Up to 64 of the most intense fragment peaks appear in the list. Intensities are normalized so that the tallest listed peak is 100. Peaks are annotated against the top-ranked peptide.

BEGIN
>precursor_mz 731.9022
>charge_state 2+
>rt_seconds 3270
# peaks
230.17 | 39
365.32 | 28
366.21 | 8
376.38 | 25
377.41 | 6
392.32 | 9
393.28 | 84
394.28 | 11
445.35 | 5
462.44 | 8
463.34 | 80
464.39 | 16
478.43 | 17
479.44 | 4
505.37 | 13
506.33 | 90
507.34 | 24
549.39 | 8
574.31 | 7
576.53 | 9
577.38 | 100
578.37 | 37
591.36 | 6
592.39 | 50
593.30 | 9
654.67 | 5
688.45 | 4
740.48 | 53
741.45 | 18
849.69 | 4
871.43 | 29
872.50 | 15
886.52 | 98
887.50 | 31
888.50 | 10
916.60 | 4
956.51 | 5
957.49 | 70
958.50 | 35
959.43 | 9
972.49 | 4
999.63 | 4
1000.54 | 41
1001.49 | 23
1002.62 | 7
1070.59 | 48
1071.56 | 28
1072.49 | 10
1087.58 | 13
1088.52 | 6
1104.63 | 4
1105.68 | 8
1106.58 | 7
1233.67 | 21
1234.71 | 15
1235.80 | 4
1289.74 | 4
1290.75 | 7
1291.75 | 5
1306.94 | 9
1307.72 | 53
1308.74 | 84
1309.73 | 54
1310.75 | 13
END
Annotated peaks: [(376.38, "y1"), (463.34, "y2"), (592.39, "y3"), (886.52, "y5"), (957.49, "y6"), (1070.59, "y7"), (393.28, "b1"), (506.33, "b2"), (577.38, "b3"), (740.48, "b4"), (871.43, "b5"), (1000.54, "b6"), (1087.58, "b7"), (445.35, "y2-H2O"), (574.31, "y3-H2O"), (365.32, "a1"), (478.43, "a2"), (549.39, "a3"), (972.49, "a6"), (377.41, "y1 isotope"), (394.28, "b1 isotope"), (464.39, "y2 isotope"), (507.34, "b2 isotope"), (578.37, "b3 isotope"), (593.30, "y3 isotope"), (741.45, "b4 isotope"), (872.50, "b5 isotope"), (887.50, "y5 isotope"), (958.50, "y6 isotope"), (1001.49, "b6 isotope"), (1071.56, "y7 isotope"), (1088.52, "b7 isotope")]
First choice: [+229.1629]-YLAYMESK[+229.1629]
Certainty: 99%
Mods: a TMT 6/10/11-plex tag on the N-terminus and a TMT 6/10/11-plex tag on K8
Formula: C62[13C]8H109N11[15N]2O18S
Mass error: -3.1 ppm
Intensity explained: 71%
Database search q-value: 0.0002
Stretches of unproven order: none

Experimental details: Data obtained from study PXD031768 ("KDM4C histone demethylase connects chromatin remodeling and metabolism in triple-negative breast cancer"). organism=Homo sapiens. Sample details: extract: KDM4C chromatin immunoprecipitation (RIME). Digestion was done with trypsin. The spectra come from LTQ Orbitrap Velos, and fragmentation was by CID. Expect fragment mass errors of up to 0.5 m/z.